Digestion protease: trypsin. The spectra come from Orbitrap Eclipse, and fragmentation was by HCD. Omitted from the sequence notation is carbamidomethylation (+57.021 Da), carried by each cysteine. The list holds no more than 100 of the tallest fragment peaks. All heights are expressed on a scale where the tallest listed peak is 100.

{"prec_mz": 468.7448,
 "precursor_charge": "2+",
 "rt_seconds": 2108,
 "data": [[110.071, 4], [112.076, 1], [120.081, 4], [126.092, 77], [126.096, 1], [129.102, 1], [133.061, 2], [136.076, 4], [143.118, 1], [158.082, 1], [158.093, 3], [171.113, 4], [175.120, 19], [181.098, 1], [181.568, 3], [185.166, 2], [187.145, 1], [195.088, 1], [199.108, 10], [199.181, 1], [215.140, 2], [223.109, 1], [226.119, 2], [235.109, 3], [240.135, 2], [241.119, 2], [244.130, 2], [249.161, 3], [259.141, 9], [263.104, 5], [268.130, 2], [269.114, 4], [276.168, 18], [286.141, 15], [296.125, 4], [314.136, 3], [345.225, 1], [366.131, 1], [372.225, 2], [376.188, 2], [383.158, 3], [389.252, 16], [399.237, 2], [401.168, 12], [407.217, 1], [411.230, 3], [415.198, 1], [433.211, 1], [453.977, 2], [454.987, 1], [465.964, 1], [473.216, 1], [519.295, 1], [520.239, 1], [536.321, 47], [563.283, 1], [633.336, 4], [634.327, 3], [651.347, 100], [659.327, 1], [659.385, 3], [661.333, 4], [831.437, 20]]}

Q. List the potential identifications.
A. DK[Acetyl]DFITR 99%

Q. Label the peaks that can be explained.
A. y1+ (175.120), y2+ (276.168), y3+ (389.252), y4+ (536.321), y5+ (651.347), y6++ (411.230), b2+ (286.141), b3+ (401.168), y1-NH3+ (158.093), y2-NH3+ (259.141), y3-NH3+ (372.225), y4-NH3+ (519.295), y5-H2O+ (633.336), y5-NH3+ (634.327), b2-H2O+ (268.130), b2-NH3+ (269.114), b3-H2O+ (383.158), internal IT-CO (187.145), internal IT (215.140), internal DF-CO (235.109), internal DF (263.104), internal DFI (376.188), internal K[Acetyl]DF (433.211), Imm-F (120.081), Imm-K(ac)-NH3 (126.092), Imm-K(ac) (143.118)